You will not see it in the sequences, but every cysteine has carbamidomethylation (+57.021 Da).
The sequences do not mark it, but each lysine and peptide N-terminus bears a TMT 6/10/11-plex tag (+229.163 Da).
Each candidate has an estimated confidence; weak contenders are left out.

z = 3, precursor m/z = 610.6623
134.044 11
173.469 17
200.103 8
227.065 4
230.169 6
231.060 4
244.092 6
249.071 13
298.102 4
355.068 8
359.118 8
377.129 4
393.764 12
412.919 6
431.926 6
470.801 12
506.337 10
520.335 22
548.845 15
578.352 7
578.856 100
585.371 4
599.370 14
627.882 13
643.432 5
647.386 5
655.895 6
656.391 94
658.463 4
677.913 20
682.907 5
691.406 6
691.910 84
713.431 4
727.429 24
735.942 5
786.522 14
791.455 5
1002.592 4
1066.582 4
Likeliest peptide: KAQPGVGTGGAAQDD (confidence 99%)
Chemical formula: C71[13C]8H130N20[15N]2O27
Calculated mass: 1828.9685 Da
Mass error: -1.9 ppm
Matched intensity: 64%
Bond coverage: 12 of 14
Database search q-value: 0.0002
Protein: T-complex protein 1 subunit gamma (CTHT_0002430, G0RZC0)
Order not fixed by the main ion series: K1-A2, P4-G5
Fragment matches: y1 (134.044), y2 (249.071), y3 (377.129), b2 (658.463), b3 (786.522), b3++ (393.764), b5++ (470.801), b6++ (520.335), b7++ (548.845), b8++ (599.370), b9++ (627.882), b10++ (656.391), b11++ (691.910), b12++ (727.429), b13++ (791.455), y2-H2O (231.060), y3-H2O (359.118), b10-H2O++ (647.386), b11-H2O++ (682.907), AQ internal (200.103), QD internal (244.092), intact tag (230.169)

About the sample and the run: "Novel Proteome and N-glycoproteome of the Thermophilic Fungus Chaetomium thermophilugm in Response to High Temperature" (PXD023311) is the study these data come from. The sample originates from Thermochaetoides thermophila. Experimental condition: strain: CGMCC 3.17990; material: mycelium; medium: CCM medium; time: 3 days growth; temperature: 30, 50 and 55 °C mixed in one TMT set; fraction: 10. The peptides result from digestion with trypsin. Recorded with HCD fragmentation (instrument: Q Exactive Plus).